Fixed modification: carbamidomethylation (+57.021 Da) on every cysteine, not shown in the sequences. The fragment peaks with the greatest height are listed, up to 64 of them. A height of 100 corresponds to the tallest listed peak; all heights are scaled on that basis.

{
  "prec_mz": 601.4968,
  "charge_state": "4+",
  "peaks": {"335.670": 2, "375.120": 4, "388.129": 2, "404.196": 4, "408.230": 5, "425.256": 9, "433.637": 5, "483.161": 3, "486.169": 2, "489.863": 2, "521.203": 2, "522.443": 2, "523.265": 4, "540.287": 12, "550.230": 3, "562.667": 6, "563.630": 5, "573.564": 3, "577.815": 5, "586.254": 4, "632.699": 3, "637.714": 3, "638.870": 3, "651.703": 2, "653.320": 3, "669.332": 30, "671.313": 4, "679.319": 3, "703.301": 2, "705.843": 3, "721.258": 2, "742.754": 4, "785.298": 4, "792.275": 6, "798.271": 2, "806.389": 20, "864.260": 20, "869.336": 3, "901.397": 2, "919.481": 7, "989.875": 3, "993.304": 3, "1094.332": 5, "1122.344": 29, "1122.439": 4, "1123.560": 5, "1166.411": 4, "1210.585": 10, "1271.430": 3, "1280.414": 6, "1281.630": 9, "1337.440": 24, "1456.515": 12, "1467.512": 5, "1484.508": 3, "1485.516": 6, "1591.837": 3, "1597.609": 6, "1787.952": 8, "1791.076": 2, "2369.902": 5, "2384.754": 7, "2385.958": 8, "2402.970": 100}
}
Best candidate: NAFACFDEEASGFIHEDHLR + a calcium ion in place of two protons (+37.947 Da) (site open) (fairly confident)
Protein: Myosin regulatory light polypeptide 9 (Myl9, Q9CQ19); Protein positions: 105-124
Labelled peaks: 404.196 is b4, 408.230 is y3-NH3, 425.256 is y3, 523.265 is y4-NH3, 540.287 is y4, 669.332 is y5, 705.843 is y12++, 806.389 is y6, 864.260 is b7, 919.481 is y7, 989.875 is b17++, 993.304 is b8, 1122.344 is b9, 1123.560 is y9, 1210.585 is y10, 1280.414 is b11, 1281.630 is y11, 1337.440 is b12, 1456.515 is a13, 1467.512 is b13-NH3, 1484.508 is b13, 1597.609 is b14, 2402.970 is parent

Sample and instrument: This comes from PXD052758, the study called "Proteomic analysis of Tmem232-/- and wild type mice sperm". Organism of origin: Mus musculus. Conditions of this sample: material: sperm from caudal epididymis; time: 8 weeks old; multiplexed genotypes: Tmem232 knockout and wild type. The sample was digested using trypsin. MS used: timsTOF Pro. The peak lists were processed by MaxQuant, which moves fragments of known charge to their 1+ m/z.